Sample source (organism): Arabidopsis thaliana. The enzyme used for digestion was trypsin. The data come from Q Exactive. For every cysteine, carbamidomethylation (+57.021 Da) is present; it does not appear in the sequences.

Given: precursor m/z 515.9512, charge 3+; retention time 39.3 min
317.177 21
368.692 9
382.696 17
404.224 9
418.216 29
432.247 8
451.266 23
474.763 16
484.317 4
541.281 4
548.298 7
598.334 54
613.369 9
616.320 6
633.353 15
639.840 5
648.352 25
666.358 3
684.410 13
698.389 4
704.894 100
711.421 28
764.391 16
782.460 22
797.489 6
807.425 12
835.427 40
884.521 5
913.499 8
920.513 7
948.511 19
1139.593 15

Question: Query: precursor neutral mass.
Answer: In daltons, 1544.832, from (m/z − 1.00728) × 3.

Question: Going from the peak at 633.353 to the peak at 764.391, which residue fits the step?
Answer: The observed gap, 131.038, agrees with the residue mass of methionine (M), 131.040.

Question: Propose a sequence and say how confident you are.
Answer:
* HLRPEMALFYLR, 0.99

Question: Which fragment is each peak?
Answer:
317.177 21 b5++
368.692 9 ?
382.696 17 b6++
404.224 9 ?
418.216 29 b7++
432.247 8 ?
451.266 23 y3
474.763 16 b8++
484.317 4 ?
541.281 4 ?
548.298 7 b9++
598.334 54 y4
613.369 9 ?
616.320 6 b5-NH3
633.353 15 b5
639.840 5 y10-NH3++
648.352 25 y10++
666.358 3 ?
684.410 13 ?
698.389 4 ?
704.894 100 y11++
711.421 28 y5
764.391 16 b6
782.460 22 y6
797.489 6 ?
807.425 12 ?
835.427 40 b7
884.521 5 ?
913.499 8 y7
920.513 7 a8
948.511 19 b8
1139.593 15 y9

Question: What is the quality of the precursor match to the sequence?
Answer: The error is +2.1 ppm, given a calculated m/z of 515.9501.

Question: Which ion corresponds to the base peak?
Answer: Peak at m/z 704.894, assigned y11++: the last 11 residues (LRPEMALFYLR), charge 2+.